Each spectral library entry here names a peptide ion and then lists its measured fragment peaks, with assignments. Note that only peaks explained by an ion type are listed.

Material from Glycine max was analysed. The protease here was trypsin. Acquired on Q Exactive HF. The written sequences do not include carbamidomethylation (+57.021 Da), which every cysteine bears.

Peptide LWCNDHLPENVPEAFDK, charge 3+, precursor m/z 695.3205
147.113 29 y1
159.092 62 imm W
262.140 29 y2
272.175 45 a2
298.140 29 internal PEA
300.171 26 b2
341.147 16 internal PEN
409.210 20 y3
480.247 31 y4
527.166 31 internal CNDH
560.233 24 internal PEAFD
706.341 100 y6
798.340 23 a6
826.323 20 b6
1145.543 37 y10
Chance of being right: 99%

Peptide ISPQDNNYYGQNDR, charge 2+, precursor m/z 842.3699
175.118 71 y1
198.123 21 internal PQ-CO
226.118 82 internal PQ
290.146 34 y2
341.147 60 internal PQD
589.270 82 y5
684.769 19 y11-H2O(2+)
742.316 59 y12(2+)
752.328 100 y6
915.400 29 y7
1029.454 27 y8
1143.461 42 y9
1258.506 72 y10
1259.511 88 y10+i
Chance of being right: 99%

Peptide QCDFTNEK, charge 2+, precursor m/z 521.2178
84.045 89 imm E-H2O
84.081 72 imm K-NH3
87.056 15 imm N
88.040 35 imm D
101.071 41 a1
102.055 25 imm E
120.081 63 imm F
129.102 100 y1-H2O
130.086 47 y1-NH3
147.112 65 y1
258.144 48 y2-H2O
272.069 45 b2-NH3
276.155 33 y2
373.171 18 y3-NH3
386.113 23 b3-H2O
387.095 34 b3-NH3
390.197 42 y3
491.245 59 y4
512.212 18 precursor-H2O(2+)
533.180 16 b4-H2O
638.312 31 y5
748.268 18 b6-H2O
753.339 34 y6
Chance of being right: 99%